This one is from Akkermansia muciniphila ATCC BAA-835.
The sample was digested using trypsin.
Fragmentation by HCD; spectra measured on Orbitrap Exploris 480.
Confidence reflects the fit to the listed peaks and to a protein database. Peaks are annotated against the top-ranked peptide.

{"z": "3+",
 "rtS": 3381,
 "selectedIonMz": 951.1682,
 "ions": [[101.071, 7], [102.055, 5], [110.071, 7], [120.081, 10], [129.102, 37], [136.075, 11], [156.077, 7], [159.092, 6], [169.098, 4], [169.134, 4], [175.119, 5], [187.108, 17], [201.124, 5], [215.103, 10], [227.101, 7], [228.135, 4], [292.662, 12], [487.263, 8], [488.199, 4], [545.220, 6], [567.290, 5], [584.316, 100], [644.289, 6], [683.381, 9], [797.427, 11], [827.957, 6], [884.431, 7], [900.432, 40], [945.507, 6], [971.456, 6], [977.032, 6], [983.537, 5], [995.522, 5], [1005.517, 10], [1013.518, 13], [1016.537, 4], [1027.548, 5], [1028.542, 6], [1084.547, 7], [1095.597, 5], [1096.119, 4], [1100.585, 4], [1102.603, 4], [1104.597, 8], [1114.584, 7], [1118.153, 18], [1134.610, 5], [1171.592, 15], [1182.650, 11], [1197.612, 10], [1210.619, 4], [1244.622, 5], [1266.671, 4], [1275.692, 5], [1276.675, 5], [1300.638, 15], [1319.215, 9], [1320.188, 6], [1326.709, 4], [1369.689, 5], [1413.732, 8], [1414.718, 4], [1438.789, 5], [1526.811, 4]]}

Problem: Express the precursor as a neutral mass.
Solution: 2850.483 Da = 3 × (m/z − 1.00728).

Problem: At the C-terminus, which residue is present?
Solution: That is arginine (R).

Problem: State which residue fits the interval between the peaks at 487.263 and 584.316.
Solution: A residue mass of 97.053, that of proline (P), matches the observed gap of 97.053.

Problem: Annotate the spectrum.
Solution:
ion	m/z
y1	175.119
y5	487.263
y6	584.316
y6^2	292.662
y7	683.381
y8	797.427
y9	900.432
y10	1013.518
y11	1114.584
y12	1171.592
y13	1300.638
y14	1413.732
y15	1526.811
y16^2	827.957
y21^2	1104.597
y23^2	1182.650
y25^2	1275.692
y26^2	1319.215
b2	215.103
b5	488.199
b6	545.220
b7	644.289
b10	971.456
b11	1084.547
b12	1197.612
b14	1438.789
b22^2	1134.610
y6-NH3	567.290
y10-H2O	995.522
y21-H2O^2	1095.597
y21-NH3^2	1096.119
y25-H2O^2	1266.671
a2	187.108
precursor-NH3^3	945.507
int VQ	228.135
Q immonium	101.071
E immonium	102.055

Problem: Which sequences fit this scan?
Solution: DVSGEGVQQALLKIIEGTICNVPPTGGR
Estimated probability: 99%